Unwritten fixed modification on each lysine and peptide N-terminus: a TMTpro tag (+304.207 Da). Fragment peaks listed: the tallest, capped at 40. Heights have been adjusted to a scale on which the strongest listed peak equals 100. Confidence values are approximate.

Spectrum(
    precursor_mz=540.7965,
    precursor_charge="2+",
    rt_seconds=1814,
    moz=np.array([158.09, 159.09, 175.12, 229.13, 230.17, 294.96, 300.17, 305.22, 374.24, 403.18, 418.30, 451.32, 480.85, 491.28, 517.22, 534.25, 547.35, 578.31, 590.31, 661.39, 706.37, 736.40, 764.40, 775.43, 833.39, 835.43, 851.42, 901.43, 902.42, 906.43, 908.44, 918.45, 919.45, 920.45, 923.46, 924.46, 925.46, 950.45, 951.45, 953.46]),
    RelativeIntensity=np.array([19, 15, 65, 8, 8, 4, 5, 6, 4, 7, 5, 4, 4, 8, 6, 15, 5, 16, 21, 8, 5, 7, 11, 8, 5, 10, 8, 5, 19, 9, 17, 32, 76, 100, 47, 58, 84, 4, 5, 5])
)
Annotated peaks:
mz,ion
175.12,y1
590.31,y5
491.28,b2
578.31,b3
764.40,b4
835.43,b5
158.09,y1-NH3
229.13,y2-NH3
300.17,y3-NH3
736.40,a4
159.09,Imm-W
305.22,tag ion
Rank 1: GESWAAR (0.99)
Molecular formula: C41[13C]7H74N12[15N]2O14
Calculated mass: 1079.5684 Da
Mass error: +9.2 ppm
Matched intensity: 25%
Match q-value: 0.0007

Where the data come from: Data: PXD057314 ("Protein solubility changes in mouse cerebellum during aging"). The sample was obtained from Mus musculus. Conditions of this sample: run type: fraction series; material: cerebellum; fraction: 54. Digestion protease: trypsin. Tandem mass spectra were obtained on Orbitrap Exploris 480 by means of HCD fragmentation.